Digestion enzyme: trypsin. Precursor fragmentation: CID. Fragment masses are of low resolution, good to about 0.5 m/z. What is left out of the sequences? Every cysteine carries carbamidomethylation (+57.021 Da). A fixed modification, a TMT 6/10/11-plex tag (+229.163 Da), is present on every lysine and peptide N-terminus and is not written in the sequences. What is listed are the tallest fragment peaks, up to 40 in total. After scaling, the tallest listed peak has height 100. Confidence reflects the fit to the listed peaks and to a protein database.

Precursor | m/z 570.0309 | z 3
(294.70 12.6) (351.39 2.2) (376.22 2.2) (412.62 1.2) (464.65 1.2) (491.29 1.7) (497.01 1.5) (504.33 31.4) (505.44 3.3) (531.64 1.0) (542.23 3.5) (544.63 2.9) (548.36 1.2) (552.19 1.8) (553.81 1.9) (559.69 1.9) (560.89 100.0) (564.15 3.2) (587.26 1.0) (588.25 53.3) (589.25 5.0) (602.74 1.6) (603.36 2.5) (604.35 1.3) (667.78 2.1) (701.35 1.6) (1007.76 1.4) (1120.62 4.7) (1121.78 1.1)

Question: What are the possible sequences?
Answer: LQPIVNLLPDK
Estimated confidence: 0.99

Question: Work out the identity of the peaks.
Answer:
b8(2+) 560.89
y3 588.25
b7(2+) 504.33
y3(2+) 294.70
y3 13C 589.25
b8 1120.62
precursor-H2O(3+) 564.15
y4(2+) 351.39
y1 376.22
y4 701.35
b8 13C 1121.78

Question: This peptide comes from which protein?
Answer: Regulator of MON1-CCZ1 complex (Rmc1, Q8VC42), residues 363 to 373.

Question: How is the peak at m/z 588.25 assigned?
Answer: You are looking at y3 at m/z 588.25, which corresponds to the last 3 residues (PDK), charge 1+.

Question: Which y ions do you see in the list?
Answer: y1, y3 and y4.

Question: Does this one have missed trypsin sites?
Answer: The peptide contains none.